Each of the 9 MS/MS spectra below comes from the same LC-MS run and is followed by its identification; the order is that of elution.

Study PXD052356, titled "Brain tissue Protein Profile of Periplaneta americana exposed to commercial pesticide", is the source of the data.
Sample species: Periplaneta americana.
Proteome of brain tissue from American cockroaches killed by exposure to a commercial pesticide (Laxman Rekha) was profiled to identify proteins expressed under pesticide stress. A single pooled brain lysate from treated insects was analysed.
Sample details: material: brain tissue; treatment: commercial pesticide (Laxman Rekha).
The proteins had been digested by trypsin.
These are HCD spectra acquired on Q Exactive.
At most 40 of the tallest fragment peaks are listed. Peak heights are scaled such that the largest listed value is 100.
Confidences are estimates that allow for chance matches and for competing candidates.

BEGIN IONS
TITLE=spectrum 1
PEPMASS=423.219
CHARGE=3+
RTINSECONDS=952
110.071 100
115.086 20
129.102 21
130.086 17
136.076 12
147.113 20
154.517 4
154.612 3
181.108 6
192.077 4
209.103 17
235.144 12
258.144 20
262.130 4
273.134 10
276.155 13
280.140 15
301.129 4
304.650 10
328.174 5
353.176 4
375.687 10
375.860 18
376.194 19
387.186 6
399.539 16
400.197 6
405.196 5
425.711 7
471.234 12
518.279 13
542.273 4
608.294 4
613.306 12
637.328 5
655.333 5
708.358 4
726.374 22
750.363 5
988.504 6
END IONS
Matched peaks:
147.113	y1+ +K
276.155	y2+ +E
405.196	y3+ +E
518.279	y4+ +I
655.333	y5+ +H
328.174	y5++
726.374	y6+ +A
988.504	y8+ +YV
375.860	y9+++ +H
399.539	y10+++ +A
280.140	b3+ +AAH
542.273	b5+ +YV
613.306	b6+ +A
750.363	b7+ +H
375.687	b7++
129.102	y1-H2O+
130.086	y1-NH3+
258.144	y2-H2O+
387.186	y3-H2O+
637.328	y5-H2O+
708.358	y6-H2O+
262.130	b3-H2O+
115.086	a2+
181.108	internal-AH-CO
209.103	internal-AH
273.134	internal-HY-CO
301.129	internal-HY
400.197	internal-HYV
471.234	internal-AHYV
110.071	immonium H
136.076	immonium Y
376.194	y9+++ M+1
Top hit: AAHYVAHIEEK 0.98
PTMs: none
Matched intensity: 90%
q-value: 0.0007
Source protein: Uncharacterized protein (ANN_02446, A0ABQ8TZJ5)
Residues: 295-305
Organism: Periplaneta americana
Precursor neutral mass: 1266.635 Da

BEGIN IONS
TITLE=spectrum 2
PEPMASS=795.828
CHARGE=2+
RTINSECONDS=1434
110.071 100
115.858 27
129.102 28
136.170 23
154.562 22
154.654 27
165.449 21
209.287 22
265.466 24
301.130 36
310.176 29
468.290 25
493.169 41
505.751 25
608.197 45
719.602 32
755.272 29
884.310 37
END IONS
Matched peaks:
310.176	y2+ +YK
493.169	b4+
608.197	b5+ +D
755.272	b6+ +F
884.310	b7+ +E
129.102	y1-H2O+
301.130	internal-YH
110.071	immonium H
Top hit: [Gln->pyro-Glu]-QDEHDFEPYHYK 0.90
PTMs: cyclisation to pyroglutamate on the N-terminus
Matched intensity: 58%
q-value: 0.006
Precursor neutral mass: 1589.641 Da

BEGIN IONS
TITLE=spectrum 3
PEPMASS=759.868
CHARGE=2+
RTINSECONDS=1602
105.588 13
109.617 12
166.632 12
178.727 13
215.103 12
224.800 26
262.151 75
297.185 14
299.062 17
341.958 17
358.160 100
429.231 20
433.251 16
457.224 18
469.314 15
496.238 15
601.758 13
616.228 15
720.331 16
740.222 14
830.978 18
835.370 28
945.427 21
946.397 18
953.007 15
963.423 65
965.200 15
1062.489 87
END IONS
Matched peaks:
262.151	y2+ +SR
720.331	y6+
835.370	y7+ +D
963.423	y8+ +Q
1062.489	y9+ +V
358.160	b3+ +LED
457.224	b4+ +V
945.427	y8-H2O+
946.397	y8-NH3+
429.231	a4+
Top hit: LEDVVQDTEIDSR 0.90
PTMs: none
Matched intensity: 62%
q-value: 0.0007
Source protein: CREG-like beta-barrel domain-containing protein (ANN_20878, A0ABQ8SEZ8)
Residues: 128-140
Organism: Periplaneta americana
Precursor neutral mass: 1517.721 Da

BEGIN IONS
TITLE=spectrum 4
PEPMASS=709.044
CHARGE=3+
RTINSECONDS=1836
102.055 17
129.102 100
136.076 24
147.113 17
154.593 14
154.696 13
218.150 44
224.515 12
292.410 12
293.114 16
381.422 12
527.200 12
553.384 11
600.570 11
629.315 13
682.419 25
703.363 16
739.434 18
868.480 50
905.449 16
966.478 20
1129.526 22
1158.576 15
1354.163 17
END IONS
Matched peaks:
147.113	y1+ +K
218.150	y2+ +A
966.478	y8+
1129.526	y9+ +Y
629.315	y10++ +K
553.384	b5+
682.419	b6+ +E
739.434	b7+ +G
868.480	b8+ +E
129.102	y1-H2O+
703.363	p-NH3+++
102.055	immonium E
136.076	immonium Y
Top hit: RIGILEGEKYDLEYEVAK 0.90
PTMs: none
Matched intensity: 72%
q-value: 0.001
Source protein: Troponin I (ANN_01901, A0ABQ8TUT6)
Residues: 103-120
Organism: Periplaneta americana
Precursor neutral mass: 2124.110 Da

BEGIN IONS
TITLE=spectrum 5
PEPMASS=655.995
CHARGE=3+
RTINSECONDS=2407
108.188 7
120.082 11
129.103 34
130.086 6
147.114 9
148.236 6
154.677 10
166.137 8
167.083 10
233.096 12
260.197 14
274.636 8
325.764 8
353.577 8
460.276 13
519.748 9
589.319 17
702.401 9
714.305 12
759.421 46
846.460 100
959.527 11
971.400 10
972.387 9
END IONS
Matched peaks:
147.114	y1+ +K
260.197	y2+ +L
460.276	y4+ +AE
589.319	y5+ +E
702.401	y6+ +L
759.421	y7+ +G
846.460	y8+ +S
959.527	y9+ +L
129.103	y1-H2O+
130.086	y1-NH3+
714.305	b6-H2O+
233.096	a2+
Top hit: EMEDKVSSTLSGLEAELK 0.90
PTMs: none
Matched intensity: 73%
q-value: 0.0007
Precursor neutral mass: 1964.963 Da

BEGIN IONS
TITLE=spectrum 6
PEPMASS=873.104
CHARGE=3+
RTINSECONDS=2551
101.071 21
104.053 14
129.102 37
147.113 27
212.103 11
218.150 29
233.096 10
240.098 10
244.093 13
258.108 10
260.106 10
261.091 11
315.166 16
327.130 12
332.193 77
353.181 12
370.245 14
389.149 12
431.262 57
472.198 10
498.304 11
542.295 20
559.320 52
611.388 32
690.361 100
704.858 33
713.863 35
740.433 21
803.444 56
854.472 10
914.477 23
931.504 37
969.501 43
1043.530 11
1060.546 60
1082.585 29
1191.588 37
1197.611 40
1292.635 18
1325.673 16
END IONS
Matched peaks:
147.113	y1+ +K
218.150	y2+ +A
332.193	y3+ +N
431.262	y4+ +V
559.320	y5+ +Q
690.361	y6+ +M
803.444	y7+ +L
931.504	y8+ +Q
1060.546	y9+ +E
1191.588	y10+ +M
1292.635	y11+ +T
370.245	b3+ +KIQ
498.304	b4+ +Q
611.388	b5+ +I
740.433	b6+ +E
854.472	b7+ +N
969.501	b8+ +D
1082.585	b9+ +L
1197.611	b10+ +D
1325.673	b11+ +Q
713.863	b12++ +T
129.102	y1-H2O+
315.166	y3-NH3+
542.295	y5-NH3+
914.477	y8-NH3+
704.858	b12-H2O++
233.096	internal-TM
240.098	internal-EQ-H2O
244.093	internal-EN
258.108	internal-EQ
260.106	internal-MQ
261.091	internal-ME
389.149	internal-MEQ
101.071	immonium Q
104.053	immonium M
Top hit: KIQQIENDLDQTMEQLMQVNAK 0.99
PTMs: none
Matched intensity: 95%
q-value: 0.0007
Precursor neutral mass: 2616.290 Da

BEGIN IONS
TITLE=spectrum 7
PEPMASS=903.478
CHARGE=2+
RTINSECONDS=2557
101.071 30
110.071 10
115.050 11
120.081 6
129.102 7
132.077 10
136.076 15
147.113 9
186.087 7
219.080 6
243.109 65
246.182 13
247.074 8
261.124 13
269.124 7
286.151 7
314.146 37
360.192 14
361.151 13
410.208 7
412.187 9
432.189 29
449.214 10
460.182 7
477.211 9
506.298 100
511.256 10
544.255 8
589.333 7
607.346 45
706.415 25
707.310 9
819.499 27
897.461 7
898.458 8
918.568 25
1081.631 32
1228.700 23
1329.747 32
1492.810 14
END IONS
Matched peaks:
147.113	y1+ +K
246.182	y2+ +V
506.298	y4+ +PY
607.346	y5+ +T
706.415	y6+ +V
819.499	y7+ +I
918.568	y8+ +V
1081.631	y9+ +Y
1228.700	y10+ +F
1329.747	y11+ +T
1492.810	y12+ +Y
115.050	b2+ +GG
243.109	b3+ +Q
314.146	b4+ +A
477.211	b5+ +Y
129.102	y1-H2O+
589.333	y5-H2O+
460.182	b5-NH3+
707.310	b7-H2O+
286.151	a4+
449.214	a5+
186.087	internal-GQ
261.124	internal-PY
360.192	internal-PYV
410.208	internal-FYV
412.187	internal-YTF
511.256	internal-TFYV
101.071	immonium Q
120.081	immonium F
136.076	immonium Y
Top hit: GGQAYTFYVIVTPYVK 0.99
PTMs: none
Matched intensity: 86%
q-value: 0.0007
Precursor neutral mass: 1804.941 Da

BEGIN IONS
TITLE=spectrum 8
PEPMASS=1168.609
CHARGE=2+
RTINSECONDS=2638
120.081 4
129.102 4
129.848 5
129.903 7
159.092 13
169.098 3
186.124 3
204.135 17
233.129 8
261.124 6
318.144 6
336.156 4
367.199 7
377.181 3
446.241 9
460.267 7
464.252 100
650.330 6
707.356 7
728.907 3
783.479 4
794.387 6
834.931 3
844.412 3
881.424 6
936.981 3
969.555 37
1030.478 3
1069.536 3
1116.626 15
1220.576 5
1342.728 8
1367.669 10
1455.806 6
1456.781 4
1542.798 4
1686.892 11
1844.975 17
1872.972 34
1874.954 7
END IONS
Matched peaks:
204.135	y2+ +GK
367.199	y3+ +Y
464.252	y4+ +P
650.330	y5+ +W
707.356	y6+ +G
794.387	y7+ +S
881.424	y8+ +S
1367.669	y12+
460.267	b4+
969.555	b9+
1116.626	b10+ +F
1342.728	b12+ +PE
1455.806	b13+ +L
1686.892	b16+ +SSG
1872.972	b17+ +W
936.981	b17++
186.124	y2-H2O+
446.241	y4-H2O+
129.102	a2+
1844.975	a17+
233.129	internal-PY-CO
261.124	internal-PY
318.144	internal-PYG
120.081	immonium F
159.092	immonium W
Top hit: GVFRPLLADFPELSSGWPYGK 0.99
PTMs: none
Matched intensity: 85%
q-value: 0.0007
Source protein: Myofilin (ANN_18569, A0ABQ8SQC6)
Residues: 48-68
Organism: Periplaneta americana
Precursor neutral mass: 2335.203 Da

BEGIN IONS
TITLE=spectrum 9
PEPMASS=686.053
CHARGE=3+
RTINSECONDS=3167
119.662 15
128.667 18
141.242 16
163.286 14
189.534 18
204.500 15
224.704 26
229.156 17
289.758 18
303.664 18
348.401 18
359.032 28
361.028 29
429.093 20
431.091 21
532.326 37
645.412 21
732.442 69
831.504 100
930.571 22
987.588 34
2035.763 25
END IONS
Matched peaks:
532.326	y4+
645.412	y5+ +I
732.442	y6+ +S
831.504	y7+ +V
930.571	y8+ +V
987.588	y9+ +G
Top hit: LWNPVMASAVGVVSILLMR 0.90
PTMs: none
Matched intensity: 47%
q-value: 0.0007
Source protein: NADH dehydrogenase [ubiquinone] 1 subunit C2 (ANN_10269, A0ABQ8TNM6)
Residues: 41-59
Organism: Periplaneta americana
Precursor neutral mass: 2055.137 Da